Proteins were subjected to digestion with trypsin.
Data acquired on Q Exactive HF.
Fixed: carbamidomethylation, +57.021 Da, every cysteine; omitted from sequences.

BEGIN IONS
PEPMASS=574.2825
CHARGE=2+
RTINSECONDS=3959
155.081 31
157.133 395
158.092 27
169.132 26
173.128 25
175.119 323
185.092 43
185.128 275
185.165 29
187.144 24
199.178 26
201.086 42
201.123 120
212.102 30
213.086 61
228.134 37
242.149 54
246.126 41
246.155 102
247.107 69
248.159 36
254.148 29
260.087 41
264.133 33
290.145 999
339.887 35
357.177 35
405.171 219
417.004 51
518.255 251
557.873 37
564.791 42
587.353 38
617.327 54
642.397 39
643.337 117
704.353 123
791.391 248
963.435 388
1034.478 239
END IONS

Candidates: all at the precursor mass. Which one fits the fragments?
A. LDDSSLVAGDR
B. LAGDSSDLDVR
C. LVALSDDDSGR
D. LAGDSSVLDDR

Candidate D: LAGDSSVLDDR. Compare the matched b and y ions: 3 for A, 9 for B, 2 for C and 12 for D.

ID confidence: secure, 99%
Labelled peaks: {"157.133": "a2", "158.092": "y1-NH3", "175.119": "y1", "185.128": "b2", "242.149": "b3", "260.087": "GDS internal", "290.145": "y2", "357.177": "b4", "405.171": "y3", "518.255": "y4", "617.327": "y5", "704.353": "y6", "791.391": "y7", "963.435": "y9", "1034.478": "y10"}